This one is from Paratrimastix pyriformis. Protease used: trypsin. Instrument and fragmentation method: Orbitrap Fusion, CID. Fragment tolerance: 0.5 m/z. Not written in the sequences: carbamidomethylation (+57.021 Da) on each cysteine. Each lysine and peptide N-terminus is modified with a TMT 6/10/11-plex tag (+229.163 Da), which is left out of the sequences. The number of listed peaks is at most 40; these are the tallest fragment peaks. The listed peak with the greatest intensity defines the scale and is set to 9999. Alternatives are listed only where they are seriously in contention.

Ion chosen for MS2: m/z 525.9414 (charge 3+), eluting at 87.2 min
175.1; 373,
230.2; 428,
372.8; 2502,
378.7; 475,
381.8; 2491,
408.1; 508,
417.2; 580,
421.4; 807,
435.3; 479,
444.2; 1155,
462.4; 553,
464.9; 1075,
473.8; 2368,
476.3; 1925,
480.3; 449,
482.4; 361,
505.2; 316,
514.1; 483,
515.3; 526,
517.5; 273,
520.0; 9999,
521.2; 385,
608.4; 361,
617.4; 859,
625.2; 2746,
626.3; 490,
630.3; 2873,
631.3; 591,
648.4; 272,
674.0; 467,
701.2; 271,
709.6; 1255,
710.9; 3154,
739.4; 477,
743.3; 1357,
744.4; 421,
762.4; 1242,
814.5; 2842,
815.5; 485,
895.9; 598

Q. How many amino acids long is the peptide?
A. 11 residues in total.

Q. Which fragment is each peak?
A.
- y1 +R, 175.1
- y4 +TYW, 625.2
- y5 +H, 762.4
- y5^2, 381.8
- y6^2 +A, 417.2
- y7^2 +L, 473.8
- b3 +VGE, 515.3
- b4 +D, 630.3
- b5 +L, 743.3
- b6 +A, 814.5
- b7^2 +H, 476.3
- b10^2 +TYW, 701.2
- y7-H2O^2, 464.9
- prec-H2O^3, 520.0
- y4 13C, 626.3
- b4 13C, 631.3
- b5 13C, 744.4
- b6 13C, 815.5

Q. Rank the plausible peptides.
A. {"VGEDLAHTYWR": "near certain"}

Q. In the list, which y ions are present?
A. y1, y4, y5, y6 and y7.

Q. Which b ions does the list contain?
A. b3, b4, b5, b6, b7 and b10.